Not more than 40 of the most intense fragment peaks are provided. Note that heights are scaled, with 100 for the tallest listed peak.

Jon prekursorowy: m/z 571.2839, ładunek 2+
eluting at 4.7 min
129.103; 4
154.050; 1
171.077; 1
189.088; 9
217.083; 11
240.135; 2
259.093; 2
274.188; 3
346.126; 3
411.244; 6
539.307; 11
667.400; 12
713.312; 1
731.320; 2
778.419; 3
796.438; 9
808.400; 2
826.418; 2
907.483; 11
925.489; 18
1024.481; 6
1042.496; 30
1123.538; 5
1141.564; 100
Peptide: SEEEKQHRV, near certain
Calculated monoisotopic mass: 1140.5523 Da
Precursor mass error: +0.8 ppm
Matched intensity: 80%
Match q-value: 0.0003
Measured neutral mass: 1140.553 Da
Order not shown by the fragments: S1-E2
Assigned peaks: a2 189.088, b2 217.083, internal-EE 259.093, y2 274.188, b3 346.126, y3 411.244, y4 539.307, y5 667.400, b6-H2O 713.312, b6 731.320, y6 796.438, y7-H2O 907.483, y7 925.489, b8 1024.481, parent 1141.564

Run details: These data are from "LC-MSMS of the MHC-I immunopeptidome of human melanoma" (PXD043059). Organism of origin: Homo sapiens. Note that the peptides were measured with no protease digestion. Data were collected on orbitrap.